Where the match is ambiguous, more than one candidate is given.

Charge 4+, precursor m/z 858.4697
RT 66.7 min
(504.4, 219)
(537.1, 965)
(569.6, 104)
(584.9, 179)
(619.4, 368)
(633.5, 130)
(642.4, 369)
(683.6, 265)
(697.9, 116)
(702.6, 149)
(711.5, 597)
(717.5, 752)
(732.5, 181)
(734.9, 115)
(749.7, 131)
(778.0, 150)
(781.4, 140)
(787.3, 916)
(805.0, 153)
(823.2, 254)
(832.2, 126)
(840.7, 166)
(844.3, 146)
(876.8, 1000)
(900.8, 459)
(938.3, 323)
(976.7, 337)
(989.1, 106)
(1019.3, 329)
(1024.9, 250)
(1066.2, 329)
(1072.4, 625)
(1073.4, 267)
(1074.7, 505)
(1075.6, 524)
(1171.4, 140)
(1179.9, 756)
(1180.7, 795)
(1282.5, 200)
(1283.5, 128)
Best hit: (tmt)-QTHVAADQGQEK(tmt)PQATPLPGDALDQK(tmt)
Match confidence: fairly high
PTMs: a TMT 6/10/11-plex tag on the N-terminus, a TMT 6/10/11-plex tag on K12 and a TMT 6/10/11-plex tag on K26
Elemental formula: C140[13C]12H247N38[15N]3O48
Theoretical neutral mass: 3429.8461 Da
Precursor error: +1.1 ppm
Matched intensity: 47%
Backbone bonds with an ion: 11 of 25
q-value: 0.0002
Source protein: Ras-responsive element-binding protein 1 (RREB1, Q92766)
Residues: 336-361
Taxon: Homo sapiens
Measured neutral mass: 3429.850 Da
Order not fixed by the main ion series: Q1-G9, P13-Q14, T16-P17, P19-A22, Q25-K26
Peak annotations: 504.4 = y2 | 569.6 = b9^2+ | 619.4 = y3 | 633.5 = b10^2+ | 697.9 = b11^2+ | 732.5 = y4 | 749.7 = b17^3+ | 787.3 = b18^3+ | 840.7 = y14^2+ | 876.8 = b12^2+ or b21^3+ | 900.8 = b22^3+ | 938.3 = b23^3+ | 976.7 = b24^3+ | 989.1 = b14^2+ | 1019.3 = y15^2+ | 1024.9 = b15^2+ | 1066.2 = b16-H2O^2+ | 1072.4 = y8 | 1073.4 = y8 isotope | 1171.4 = b18-H2O^2+

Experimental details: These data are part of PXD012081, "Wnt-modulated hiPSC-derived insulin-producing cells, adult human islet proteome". The material is from Homo sapiens. Recorded for this sample: run type: fraction series; material: hiPSC-derived pancreatic endocrine cells and adult pancreatic islets (mixed in TMT pool); extract: basic pH reversed-phase peptide fraction. Digestion enzyme: trypsin. Run on Orbitrap Fusion, fragmented with CID. Fragment m/z values are accurate only to about 0.5.